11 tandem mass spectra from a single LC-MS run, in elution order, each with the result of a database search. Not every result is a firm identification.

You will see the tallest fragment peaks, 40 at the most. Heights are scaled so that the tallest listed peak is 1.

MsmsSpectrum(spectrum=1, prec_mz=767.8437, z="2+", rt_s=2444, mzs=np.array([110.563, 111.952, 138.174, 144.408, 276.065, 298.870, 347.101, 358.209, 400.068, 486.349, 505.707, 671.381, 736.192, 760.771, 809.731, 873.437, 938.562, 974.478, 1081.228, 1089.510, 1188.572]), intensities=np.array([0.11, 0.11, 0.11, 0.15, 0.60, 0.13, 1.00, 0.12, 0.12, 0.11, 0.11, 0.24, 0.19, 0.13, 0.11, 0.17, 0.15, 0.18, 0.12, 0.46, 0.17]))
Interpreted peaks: {"y_6": 671.381, "y_8 +SD": 873.437, "y_9 +T": 974.478, "y_10 +D": 1089.510, "y_11 +V": 1188.572, "b_2 +C(+57.02)D": 276.065, "b_3 +A": 347.101}
Ranked matches:
#1 C(+57.02)DAVDTSDSPQALR: probable, 90%
Share of listed intensity explained: 61% | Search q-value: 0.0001

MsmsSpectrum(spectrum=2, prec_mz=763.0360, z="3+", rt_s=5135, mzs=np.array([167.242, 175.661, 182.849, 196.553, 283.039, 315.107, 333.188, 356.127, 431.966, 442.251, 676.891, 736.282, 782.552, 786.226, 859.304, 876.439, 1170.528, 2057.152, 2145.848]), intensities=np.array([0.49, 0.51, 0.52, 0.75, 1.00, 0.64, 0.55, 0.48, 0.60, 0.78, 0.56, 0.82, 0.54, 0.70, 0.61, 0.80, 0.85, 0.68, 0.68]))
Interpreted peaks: {"y_3 +SAR": 333.188, "y_8": 876.439, "b_10": 1170.528}
Ranked matches:
#1 VDSRPWADQDLQDDTVISAR: possible, 60%

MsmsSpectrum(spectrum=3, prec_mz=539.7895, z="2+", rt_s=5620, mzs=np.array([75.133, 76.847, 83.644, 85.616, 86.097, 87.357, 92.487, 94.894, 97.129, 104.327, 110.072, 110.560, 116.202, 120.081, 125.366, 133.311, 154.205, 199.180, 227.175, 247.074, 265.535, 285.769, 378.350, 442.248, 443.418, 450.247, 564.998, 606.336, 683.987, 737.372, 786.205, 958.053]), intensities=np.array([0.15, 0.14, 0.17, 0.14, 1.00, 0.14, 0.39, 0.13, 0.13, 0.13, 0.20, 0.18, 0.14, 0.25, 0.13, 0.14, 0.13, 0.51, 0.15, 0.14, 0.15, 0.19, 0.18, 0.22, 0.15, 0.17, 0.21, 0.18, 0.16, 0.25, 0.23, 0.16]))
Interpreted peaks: {"y_4": 450.247, "y_6 +GV": 606.336, "y_7 +M": 737.372, "b_2 +LI": 227.175, "a_2": 199.180, "imm L/I": 86.097, "imm F": 120.081}
Ranked matches:
#1 LIDMGVAGFR: probable, 90%
Share of listed intensity explained: 37% | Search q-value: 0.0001

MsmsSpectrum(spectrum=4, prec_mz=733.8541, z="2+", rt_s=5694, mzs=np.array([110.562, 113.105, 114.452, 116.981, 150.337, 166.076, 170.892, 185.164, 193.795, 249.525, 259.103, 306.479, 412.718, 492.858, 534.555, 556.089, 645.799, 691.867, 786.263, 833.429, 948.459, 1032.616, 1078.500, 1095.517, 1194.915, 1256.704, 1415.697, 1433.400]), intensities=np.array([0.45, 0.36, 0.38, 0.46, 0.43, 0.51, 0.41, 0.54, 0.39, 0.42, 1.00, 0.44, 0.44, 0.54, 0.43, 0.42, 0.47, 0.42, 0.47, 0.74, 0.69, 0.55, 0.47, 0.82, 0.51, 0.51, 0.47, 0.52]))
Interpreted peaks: {"y_7": 833.429, "y_8 +D": 948.459, "y_9 +F": 1095.517, "b_3 +SGN": 259.103, "y_9-NH3": 1078.500}
Ranked matches:
#1 SGNLFDC(+57.02)GNLTIR: probable, 90%
Share of listed intensity explained: 26% | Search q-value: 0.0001 | Taxon: Sparus aurata

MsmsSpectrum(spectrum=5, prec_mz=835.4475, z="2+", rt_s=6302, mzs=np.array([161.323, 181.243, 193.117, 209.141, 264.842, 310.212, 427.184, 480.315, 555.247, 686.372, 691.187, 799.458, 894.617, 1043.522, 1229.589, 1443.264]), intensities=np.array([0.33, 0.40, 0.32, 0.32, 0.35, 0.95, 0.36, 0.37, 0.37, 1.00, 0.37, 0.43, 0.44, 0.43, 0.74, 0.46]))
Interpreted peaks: {"y_6": 686.372, "y_7 +L": 799.458, "y_9 +ED": 1043.522, "y_11 +GE": 1229.589, "b_3-H2O": 310.212, "b_5-H2O": 480.315, "int. PAEE": 427.184}
Ranked matches:
#1 ITIIGEEDLPAEEIK: probable, 90%
Share of listed intensity explained: 56% | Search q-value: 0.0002 | Taxon: Sparus aurata

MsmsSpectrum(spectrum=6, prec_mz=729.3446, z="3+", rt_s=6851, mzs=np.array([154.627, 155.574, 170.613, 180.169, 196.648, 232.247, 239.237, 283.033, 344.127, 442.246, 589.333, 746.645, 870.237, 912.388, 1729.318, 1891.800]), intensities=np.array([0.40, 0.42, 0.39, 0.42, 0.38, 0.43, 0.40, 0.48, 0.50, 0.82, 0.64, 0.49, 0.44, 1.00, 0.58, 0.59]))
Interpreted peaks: {"y_5": 589.333, "b_8": 912.388}
Ranked matches:
#1 DC(+57.02)LDHSALPMDGATLTEALR: possible, 60%

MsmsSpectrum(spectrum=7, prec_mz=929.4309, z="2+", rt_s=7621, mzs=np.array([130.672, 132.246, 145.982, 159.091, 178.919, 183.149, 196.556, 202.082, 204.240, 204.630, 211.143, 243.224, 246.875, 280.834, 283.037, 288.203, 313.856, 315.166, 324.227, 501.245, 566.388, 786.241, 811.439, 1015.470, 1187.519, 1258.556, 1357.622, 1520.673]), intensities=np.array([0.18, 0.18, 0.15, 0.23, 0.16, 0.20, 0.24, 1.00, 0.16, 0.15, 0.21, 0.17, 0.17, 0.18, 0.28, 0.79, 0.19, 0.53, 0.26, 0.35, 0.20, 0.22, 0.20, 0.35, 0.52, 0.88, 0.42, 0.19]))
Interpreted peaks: {"y_2 +IR": 288.203, "y_8": 1015.470, "y_10 +GD": 1187.519, "y_11 +A": 1258.556, "y_12 +V": 1357.622, "b_2 +SN": 202.082, "b_3 +I": 315.166, "b_4 +W": 501.245, "imm W": 159.091}
Ranked matches:
#1 SNIWVAGDAAC(+57.02)FYDIR: probable, 90%
Share of listed intensity explained: 58% | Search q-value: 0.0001 | Taxon: Sparus aurata

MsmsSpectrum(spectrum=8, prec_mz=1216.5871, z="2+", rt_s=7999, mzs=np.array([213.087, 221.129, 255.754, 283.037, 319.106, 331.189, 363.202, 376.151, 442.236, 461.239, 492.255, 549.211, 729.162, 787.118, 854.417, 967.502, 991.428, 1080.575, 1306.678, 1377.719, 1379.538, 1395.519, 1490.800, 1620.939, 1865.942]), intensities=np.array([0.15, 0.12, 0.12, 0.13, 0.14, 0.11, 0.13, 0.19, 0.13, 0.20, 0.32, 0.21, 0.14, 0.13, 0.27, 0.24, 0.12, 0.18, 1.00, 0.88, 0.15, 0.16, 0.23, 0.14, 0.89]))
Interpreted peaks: {"y_4": 492.255, "y_7 +AYQ": 854.417, "y_8 +I": 967.502, "y_9 +I": 1080.575, "y_11 +PE": 1306.678, "y_12 +A": 1377.719, "y_13 +I": 1490.800, "y_16 +PDY": 1865.942, "b_5-H2O": 549.211, "a_2": 221.129, "int. PD": 213.087, "int. C(+57.02)GT": 319.106, "int. PDY": 376.151}
Ranked matches:
#1 TFC(+57.02)GTPDYIAPEIIAYQPYGR: probable, 90%
Share of listed intensity explained: 75% | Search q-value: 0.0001 | Taxon: Sparus aurata

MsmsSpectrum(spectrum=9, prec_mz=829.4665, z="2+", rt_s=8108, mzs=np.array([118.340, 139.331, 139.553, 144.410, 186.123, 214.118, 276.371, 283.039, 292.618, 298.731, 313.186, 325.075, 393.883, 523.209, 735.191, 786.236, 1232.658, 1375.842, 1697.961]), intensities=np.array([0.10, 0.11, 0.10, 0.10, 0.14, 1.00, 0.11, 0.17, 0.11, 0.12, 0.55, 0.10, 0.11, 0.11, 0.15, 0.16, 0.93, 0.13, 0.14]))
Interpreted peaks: {"y_11": 1232.658, "b_2 +VN": 214.118, "b_3 +V": 313.186, "a_2": 186.123}
Ranked matches:
#1 VNVIPSLAEAYVNLR: possible, 60%

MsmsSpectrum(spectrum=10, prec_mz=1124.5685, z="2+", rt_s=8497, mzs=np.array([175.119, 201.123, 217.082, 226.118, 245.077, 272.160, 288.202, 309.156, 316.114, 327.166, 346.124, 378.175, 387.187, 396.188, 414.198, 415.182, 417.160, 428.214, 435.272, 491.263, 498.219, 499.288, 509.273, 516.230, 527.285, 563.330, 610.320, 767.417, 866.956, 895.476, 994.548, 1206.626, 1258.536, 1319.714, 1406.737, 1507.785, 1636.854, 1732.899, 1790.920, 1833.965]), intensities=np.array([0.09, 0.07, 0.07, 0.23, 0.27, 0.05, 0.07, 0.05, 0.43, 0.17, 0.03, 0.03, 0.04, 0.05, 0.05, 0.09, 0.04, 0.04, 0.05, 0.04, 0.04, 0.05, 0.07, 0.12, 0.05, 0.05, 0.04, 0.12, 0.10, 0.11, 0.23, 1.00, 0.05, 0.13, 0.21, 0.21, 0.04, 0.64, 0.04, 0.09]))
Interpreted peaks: {"y_1 +R": 175.119, "y_2 +L": 288.202, "y_3 +F": 435.272, "y_4 +Q": 563.330, "y_6 +GF": 767.417, "y_7 +Q": 895.476, "y_8 +V": 994.548, "y_10 +PD": 1206.626, "y_11 +L": 1319.714, "y_12 +S": 1406.737, "y_13 +T": 1507.785, "y_15 +PQ": 1732.899, "y_15(2+)": 866.956, "y_16 +T": 1833.965, "b_2 +DE": 245.077, "b_3 +A": 316.114, "b_4 +V": 415.182, "b_5 +T": 516.230, "b_5-H2O": 498.219, "a_2": 217.082, "a_4": 387.187, "int. VT": 201.123, "int. PQ": 226.118, "int. AVT": 272.160, "int. TPQ-H2O": 309.156, "int. TPQ": 327.166, "int. PQTS": 414.198, "int. TPQT": 428.214, "int. PQTSL": 527.285}
Ranked matches:
#1 DEAVTPQTSLPDVQGFQFLR: confident, 99%
Share of listed intensity explained: 91% | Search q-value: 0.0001 | Taxon: Sparus aurata

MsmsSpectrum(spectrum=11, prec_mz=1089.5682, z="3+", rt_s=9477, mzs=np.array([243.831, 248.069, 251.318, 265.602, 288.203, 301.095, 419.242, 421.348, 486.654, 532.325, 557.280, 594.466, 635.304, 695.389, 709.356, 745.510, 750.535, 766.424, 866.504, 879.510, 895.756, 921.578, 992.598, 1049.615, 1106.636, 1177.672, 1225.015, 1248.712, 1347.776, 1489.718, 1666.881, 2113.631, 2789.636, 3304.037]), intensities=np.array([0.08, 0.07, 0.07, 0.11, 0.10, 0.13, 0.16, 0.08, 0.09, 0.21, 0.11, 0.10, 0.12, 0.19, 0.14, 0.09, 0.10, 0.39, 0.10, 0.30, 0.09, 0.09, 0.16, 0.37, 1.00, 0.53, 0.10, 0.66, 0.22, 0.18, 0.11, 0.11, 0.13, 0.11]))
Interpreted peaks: {"y_2 +LR": 288.203, "y_3 +M": 419.242, "y_4 +L": 532.325, "y_5 +Y": 695.389, "y_6 +A": 766.424, "y_7 +L": 879.510, "y_8 +I": 992.598, "y_9 +G": 1049.615, "y_10 +G": 1106.636, "y_11 +A": 1177.672, "y_12 +A": 1248.712, "y_13 +V": 1347.776, "b_6": 635.304, "int. C(+57.02)S": 248.069}
Ranked matches:
#1 ETFSGLDAVQQQLAIC(+57.02)SAVAAGGILAYLMLR: probable, 90%
Share of listed intensity explained: 68% | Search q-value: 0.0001 | Taxon: Sparus aurata

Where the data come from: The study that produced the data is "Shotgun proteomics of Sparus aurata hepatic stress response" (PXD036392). The analysed material came from Sparus aurata. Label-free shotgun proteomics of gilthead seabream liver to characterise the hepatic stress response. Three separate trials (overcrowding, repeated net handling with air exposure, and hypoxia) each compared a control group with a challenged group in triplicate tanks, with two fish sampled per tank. The sample: material: liver; trial: net handling; time: 45 days. Cleaved with trypsin. Spectra were acquired on Q Exactive.